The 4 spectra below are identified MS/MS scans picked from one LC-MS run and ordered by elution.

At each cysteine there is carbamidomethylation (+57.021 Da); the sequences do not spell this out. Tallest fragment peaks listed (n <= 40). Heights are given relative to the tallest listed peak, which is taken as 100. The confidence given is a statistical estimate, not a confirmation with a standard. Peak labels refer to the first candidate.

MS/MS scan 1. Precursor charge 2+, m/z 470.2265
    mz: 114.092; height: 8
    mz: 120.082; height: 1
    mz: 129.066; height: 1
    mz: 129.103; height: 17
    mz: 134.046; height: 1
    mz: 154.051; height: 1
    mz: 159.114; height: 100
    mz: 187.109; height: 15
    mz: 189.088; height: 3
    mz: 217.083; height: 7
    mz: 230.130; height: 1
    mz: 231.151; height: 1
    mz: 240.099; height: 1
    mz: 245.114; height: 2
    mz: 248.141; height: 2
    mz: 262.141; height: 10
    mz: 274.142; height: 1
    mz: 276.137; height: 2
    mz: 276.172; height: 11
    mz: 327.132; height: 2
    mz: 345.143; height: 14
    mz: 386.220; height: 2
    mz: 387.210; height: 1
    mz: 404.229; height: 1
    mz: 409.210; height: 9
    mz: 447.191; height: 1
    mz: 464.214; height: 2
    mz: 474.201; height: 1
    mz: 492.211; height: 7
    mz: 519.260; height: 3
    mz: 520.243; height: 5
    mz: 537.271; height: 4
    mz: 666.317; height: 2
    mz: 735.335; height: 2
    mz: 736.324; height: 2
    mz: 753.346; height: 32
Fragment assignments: y(1) +D = 134.05, y(2) +K = 262.14, y(3) +F = 409.21, y(4) +Q = 537.27, y(5) +E = 666.32, y(6) +S = 753.35, b(2) +SV = 187.11, b(3) +S = 274.14, y(2)-NH3 = 245.11, y(4)-H2O = 519.26, y(4)-NH3 = 520.24, y(6)-H2O = 735.34, y(6)-NH3 = 736.32, a(2) = 159.11, internal-SE-CO = 189.09, internal-SE = 217.08, internal-QF-CO = 248.14, internal-QF = 276.14, internal-FK = 276.17, internal-SEQ-H2O = 327.13, internal-SEQ = 345.14, internal-QFK = 404.23, internal-SEQF = 492.21, imm F = 120.08
Proposed peptide: SVSEQFKD
Posterior probability: 0.99
Molecular formula: C40H62N10O16
Precursor error: +4.2 ppm
Share of listed intensity explained: 86%
Cleavages seen: 6 of 7
From protein: ATPase GET3 (GET3, O43681)
Location: 231-238
Taxon: Homo sapiens

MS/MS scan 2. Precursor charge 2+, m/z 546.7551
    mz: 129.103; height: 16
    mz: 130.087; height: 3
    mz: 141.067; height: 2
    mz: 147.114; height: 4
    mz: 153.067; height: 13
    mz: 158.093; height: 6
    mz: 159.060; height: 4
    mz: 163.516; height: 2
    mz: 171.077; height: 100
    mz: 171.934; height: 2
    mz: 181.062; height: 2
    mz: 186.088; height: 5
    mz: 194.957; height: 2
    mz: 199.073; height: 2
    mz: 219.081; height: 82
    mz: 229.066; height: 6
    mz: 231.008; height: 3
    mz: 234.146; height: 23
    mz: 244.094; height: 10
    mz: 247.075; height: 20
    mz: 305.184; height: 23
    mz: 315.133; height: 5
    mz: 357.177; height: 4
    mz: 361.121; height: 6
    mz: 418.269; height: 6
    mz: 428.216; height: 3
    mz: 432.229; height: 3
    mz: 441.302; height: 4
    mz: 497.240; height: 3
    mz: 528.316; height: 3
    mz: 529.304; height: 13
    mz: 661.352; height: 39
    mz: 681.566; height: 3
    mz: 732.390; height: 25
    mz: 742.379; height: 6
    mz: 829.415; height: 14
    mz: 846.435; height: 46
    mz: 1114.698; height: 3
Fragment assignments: y(1) +K = 147.11, y(2) +S = 234.15, y(3) +A = 305.18, y(4) +L = 418.27, y(6) +DQ = 661.35, y(7) +A = 732.39, y(8) +N = 846.44, b(2) +DM = 247.08, b(3) +N = 361.12, y(1)-H2O = 129.10, y(1)-NH3 = 130.09, y(5)-H2O = 528.32, y(5)-NH3 = 529.30, y(8)-NH3 = 829.42, b(2)-H2O = 229.07, a(2) = 219.08, internal-NA-CO = 158.09, internal-NA = 186.09, internal-DQ = 244.09, internal-ADQ = 315.13, internal-DQL = 357.18, internal-ADQL = 428.22
Proposed peptide: DMNADQLASK
Posterior probability: 0.99
Molecular formula: C43H73N13O18S
Precursor error: +3.6 ppm
Share of listed intensity explained: 70%
Cleavages seen: 7 of 9
From protein: ATPase GET3 (GET3, O43681)
Location: 212-221
Taxon: Homo sapiens

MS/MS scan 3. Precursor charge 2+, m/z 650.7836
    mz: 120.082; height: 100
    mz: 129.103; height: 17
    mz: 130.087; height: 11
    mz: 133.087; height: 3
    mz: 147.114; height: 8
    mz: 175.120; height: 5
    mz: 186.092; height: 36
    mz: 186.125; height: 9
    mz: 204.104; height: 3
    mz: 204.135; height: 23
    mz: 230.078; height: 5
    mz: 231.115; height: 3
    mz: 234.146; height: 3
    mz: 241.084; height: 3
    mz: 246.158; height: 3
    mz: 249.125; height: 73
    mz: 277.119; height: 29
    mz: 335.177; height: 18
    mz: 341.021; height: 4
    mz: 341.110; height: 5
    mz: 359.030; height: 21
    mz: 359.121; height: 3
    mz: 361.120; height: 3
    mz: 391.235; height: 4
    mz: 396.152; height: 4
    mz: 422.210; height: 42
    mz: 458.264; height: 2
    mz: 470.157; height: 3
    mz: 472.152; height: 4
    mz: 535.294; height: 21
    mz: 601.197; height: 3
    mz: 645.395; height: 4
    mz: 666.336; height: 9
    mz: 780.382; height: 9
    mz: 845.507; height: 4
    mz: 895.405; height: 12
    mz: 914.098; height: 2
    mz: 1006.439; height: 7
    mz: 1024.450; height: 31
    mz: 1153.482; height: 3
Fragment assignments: y(1) +K = 147.11, y(2) +G = 204.14, y(3) +M = 335.18, y(4) +S = 422.21, y(5) +L = 535.29, y(6) +M = 666.34, y(7) +N = 780.38, y(8) +D = 895.41, y(9) +E = 1024.45, b(2) +FE = 277.12, y(1)-H2O = 129.10, y(1)-NH3 = 130.09, y(2)-H2O = 186.13, y(9)-H2O = 1006.44, a(2) = 249.13, internal-DN = 230.08, internal-EDN-H2O = 341.11, internal-EDN = 359.12, internal-DNM = 361.12, imm F = 120.08
Proposed peptide: FEEDNMLSMGK
Posterior probability: 0.99
Molecular formula: C54H85N13O20S2
Precursor error: +3.9 ppm
Share of listed intensity explained: 79%
Cleavages seen: 9 of 10
From protein: ATPase GET3 (GET3, O43681)
Location: 119-129
Taxon: Homo sapiens

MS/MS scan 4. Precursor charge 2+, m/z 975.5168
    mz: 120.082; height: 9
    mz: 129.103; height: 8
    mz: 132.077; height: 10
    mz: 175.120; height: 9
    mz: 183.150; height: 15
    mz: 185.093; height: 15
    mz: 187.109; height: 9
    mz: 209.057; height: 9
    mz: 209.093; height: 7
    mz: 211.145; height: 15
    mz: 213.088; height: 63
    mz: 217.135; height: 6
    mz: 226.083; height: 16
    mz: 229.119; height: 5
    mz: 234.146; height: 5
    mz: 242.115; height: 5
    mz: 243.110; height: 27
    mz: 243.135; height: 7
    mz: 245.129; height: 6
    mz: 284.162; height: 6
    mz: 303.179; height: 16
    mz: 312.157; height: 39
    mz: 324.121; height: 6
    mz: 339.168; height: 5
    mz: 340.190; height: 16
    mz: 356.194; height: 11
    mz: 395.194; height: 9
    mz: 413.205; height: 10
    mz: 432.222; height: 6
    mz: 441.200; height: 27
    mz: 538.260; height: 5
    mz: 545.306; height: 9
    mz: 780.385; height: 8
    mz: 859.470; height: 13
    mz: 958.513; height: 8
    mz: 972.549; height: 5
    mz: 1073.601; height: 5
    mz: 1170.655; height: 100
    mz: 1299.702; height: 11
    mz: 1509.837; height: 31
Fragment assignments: y(1) +R = 175.12, y(2) +Q = 303.18, y(3) +E = 432.22, y(4) +I = 545.31, y(7) +SNI = 859.47, y(8) +L = 972.55, y(9) +T = 1073.60, y(10) +P = 1170.66, y(11) +E = 1299.70, y(13) +PL = 1509.84, b(2) +PD = 213.09, b(3) +V = 312.16, b(4) +E = 441.20, b(7) +PLE = 780.39, a(2) = 185.09, a(3) = 284.16, a(4) = 413.21, internal-PL-CO = 183.15, internal-PL = 211.15, internal-VE = 229.12, internal-LE = 243.14, internal-EPL = 340.19
Proposed peptide: PDVEPLEPTLSNIIEQR
Posterior probability: 0.99
Molecular formula: C85H140N22O30
Precursor error: +4.3 ppm
Share of listed intensity explained: 73%
Cleavages seen: 12 of 16
From protein: ATPase GET3 (GET3, O43681)
Location: 19-35
Taxon: Homo sapiens

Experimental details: organism=Homo sapiens. Which fragmentation method? HCD.